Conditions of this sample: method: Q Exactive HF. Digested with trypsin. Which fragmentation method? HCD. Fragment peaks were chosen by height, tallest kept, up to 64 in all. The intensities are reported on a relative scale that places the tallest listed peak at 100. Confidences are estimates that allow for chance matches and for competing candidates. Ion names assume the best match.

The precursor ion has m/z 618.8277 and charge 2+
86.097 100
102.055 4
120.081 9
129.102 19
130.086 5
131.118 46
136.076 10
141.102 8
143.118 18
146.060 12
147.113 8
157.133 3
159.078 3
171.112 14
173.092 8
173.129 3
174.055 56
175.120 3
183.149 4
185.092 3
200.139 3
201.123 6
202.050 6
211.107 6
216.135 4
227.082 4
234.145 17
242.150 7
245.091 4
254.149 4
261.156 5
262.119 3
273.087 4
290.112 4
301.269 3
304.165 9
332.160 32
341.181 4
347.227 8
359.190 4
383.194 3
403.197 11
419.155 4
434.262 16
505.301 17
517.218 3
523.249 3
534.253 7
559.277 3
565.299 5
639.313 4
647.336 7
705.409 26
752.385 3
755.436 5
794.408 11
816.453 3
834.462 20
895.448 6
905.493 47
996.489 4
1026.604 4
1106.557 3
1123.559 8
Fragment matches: y1 (147.113); y2 (234.145); y3 (347.227); y4 (434.262); y5 (505.301); y7 (705.409); y8 (834.462); y9 (905.493); y10 (1123.559); b2 (332.160); b3 (403.197); y1-H2O (129.102); y1-NH3 (130.086); y2-H2O (216.135); y8-H2O (816.453); a2 (304.165); int. AS (159.078); int. SI-CO (173.129); int. SI (201.123); int. W(+31.99)A-CO (262.119); int. W(+31.99)A (290.112); int. SIAS (359.190); int. W(+31.99)AE (419.155); immonium L/I (86.097); immonium E (102.055)
Rank 1: LW(+31.99)AESIASISK
How sure: 0.90
Chemical formula: C55H89N13O19
Monoisotopic mass: 1235.6398 Da
Precursor error: +0.9 ppm
Explained intensity: 54%
Bonds covered: 9 of 10
Neutral mass: 1235.641 Da
Order not shown by the fragments: S5-I6